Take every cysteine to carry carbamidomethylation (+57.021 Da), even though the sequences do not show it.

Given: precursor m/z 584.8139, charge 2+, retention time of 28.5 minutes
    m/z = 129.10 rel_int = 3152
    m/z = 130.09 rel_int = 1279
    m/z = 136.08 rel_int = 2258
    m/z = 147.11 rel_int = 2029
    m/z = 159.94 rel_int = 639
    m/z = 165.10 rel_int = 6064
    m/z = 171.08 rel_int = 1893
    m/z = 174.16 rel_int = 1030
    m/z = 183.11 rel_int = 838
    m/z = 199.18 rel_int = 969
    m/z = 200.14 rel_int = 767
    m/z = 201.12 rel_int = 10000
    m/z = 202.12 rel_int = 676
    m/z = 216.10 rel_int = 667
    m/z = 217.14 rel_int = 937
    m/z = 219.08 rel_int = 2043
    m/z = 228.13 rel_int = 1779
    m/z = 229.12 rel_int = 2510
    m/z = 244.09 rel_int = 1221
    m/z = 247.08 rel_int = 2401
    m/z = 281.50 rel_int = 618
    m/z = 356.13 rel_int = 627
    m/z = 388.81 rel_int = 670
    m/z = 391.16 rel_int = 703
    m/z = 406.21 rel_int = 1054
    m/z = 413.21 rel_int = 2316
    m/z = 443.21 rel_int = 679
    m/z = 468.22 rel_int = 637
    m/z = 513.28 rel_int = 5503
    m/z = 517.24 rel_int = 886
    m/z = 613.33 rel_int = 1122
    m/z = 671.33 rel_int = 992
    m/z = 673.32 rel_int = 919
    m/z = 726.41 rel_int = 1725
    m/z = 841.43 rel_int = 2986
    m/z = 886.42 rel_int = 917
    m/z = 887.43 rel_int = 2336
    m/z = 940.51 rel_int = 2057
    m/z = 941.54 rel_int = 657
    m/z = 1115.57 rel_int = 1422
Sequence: DIVDISIHEK
How sure: secure
Modifications: none
Formula: C51H85N13O18
Error: -0.3 ppm
Share of listed intensity explained: 41%
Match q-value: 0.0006
Order not shown by the fragments: D1-I2, S6-I7, H8-E9
Peak assignments: 129.10 [y1-H2O], 130.09 [y1-NH3], 147.11 [y1], 201.12 [a2], 229.12 [b2], 413.21 [y3], 443.21 [b4], 613.33 [y5], 726.41 [y6], 841.43 [y7], 940.51 [y8]

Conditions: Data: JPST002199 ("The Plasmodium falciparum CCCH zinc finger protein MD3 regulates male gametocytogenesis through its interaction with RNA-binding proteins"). Sample details: organism: Plasmodium falciparum. The protease here was trypsin. Precursors were fragmented using HCD.